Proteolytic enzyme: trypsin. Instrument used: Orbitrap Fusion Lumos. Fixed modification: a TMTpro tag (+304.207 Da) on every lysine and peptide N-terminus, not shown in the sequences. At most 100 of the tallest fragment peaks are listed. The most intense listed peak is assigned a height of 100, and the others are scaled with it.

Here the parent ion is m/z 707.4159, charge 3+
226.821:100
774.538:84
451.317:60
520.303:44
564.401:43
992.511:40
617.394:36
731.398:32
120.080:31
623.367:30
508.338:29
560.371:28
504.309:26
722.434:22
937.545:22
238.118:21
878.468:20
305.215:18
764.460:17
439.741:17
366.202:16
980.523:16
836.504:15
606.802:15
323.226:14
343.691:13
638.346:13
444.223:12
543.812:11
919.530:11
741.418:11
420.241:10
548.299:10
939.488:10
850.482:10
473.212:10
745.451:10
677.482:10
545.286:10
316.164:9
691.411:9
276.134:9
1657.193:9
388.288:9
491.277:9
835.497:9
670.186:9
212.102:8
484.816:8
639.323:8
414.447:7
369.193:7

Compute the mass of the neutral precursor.
The value is 2119.226 Da, the product of (m/z − 1.00728) and 3.

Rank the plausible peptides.
TNPNFNPASVPLLK
P(correct): 0.99

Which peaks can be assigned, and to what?
mz,ion
451.317,y1
564.401,y2
677.482,y3
774.538,y4
520.303,b2
731.398,b4
878.468,b5
992.511,b6
473.212,NPNF internal
120.080,Imm-F
305.215,tag ion

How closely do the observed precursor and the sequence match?
The m/z calculates to 707.4168, so the error is -1.3 ppm.

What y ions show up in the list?
y1, y2, y3 and y4.

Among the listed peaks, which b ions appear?
b2, b4, b5 and b6.